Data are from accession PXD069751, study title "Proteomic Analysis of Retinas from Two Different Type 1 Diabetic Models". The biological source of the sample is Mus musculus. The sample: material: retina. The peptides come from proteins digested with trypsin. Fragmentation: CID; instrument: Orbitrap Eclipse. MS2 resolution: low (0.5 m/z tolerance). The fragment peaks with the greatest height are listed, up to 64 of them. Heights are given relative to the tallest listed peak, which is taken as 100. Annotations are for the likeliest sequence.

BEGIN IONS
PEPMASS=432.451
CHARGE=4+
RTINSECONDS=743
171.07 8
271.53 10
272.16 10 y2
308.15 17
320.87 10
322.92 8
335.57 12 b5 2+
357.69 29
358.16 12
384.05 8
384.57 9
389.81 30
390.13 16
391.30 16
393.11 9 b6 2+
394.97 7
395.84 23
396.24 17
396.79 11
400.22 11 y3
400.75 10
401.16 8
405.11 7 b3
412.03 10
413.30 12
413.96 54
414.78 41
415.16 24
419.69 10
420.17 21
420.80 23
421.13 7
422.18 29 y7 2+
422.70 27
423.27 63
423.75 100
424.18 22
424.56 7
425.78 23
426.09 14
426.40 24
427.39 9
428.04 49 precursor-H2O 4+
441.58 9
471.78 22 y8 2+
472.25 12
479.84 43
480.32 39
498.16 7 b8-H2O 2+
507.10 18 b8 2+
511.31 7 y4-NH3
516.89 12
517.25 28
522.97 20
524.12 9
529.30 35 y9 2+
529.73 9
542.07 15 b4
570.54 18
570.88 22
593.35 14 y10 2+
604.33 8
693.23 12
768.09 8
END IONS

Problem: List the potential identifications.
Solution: {"C(+57.02)EDHQDVEVSQKPR": 0.99}

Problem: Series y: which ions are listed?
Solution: y2, y3, y7, y8, y9 and y10.